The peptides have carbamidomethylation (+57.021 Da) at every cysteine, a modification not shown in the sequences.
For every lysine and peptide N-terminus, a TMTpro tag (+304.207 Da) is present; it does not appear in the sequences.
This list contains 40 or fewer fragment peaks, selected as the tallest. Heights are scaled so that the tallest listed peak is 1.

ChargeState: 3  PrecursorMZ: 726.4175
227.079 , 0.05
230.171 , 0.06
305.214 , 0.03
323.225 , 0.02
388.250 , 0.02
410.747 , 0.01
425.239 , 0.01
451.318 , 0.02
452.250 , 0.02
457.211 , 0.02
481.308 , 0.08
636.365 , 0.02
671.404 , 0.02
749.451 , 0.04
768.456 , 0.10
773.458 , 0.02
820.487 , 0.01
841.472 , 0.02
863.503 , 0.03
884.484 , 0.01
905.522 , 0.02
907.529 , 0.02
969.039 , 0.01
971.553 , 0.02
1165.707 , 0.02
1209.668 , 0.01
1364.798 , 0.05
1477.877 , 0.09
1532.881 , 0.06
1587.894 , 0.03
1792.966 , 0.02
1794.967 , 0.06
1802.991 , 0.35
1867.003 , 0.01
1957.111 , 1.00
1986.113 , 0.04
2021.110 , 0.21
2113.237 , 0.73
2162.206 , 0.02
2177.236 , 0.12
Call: M[Oxidation]FTIAQAAVRPGYK
Estimated confidence: 0.90
Alternatives: none
Molecular formula: C87[13C]14H163N21[15N]4O25S | Share of listed intensity explained: 18% | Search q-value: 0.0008
Explained peaks: 305.214 (intact tag), 451.318 (y1), 452.250 (b1), 636.365 (b3-CH4SO), 671.404 (y3), 749.451 (b4-CH4SO), 768.456 (y4), 820.487 (b5-CH4SO), 863.503 (y13^2), 884.484 (b5), 907.529 (y5-NH3), 1165.707 (y8), 1364.798 (y10), 1477.877 (y11), 2177.236 (prec)

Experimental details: The peptides come from proteins digested with trypsin. Mass spectrometer: Orbitrap Exploris 480. Peaks come from MaxQuant's processed lists, in which most multiply charged fragments are given as 1+.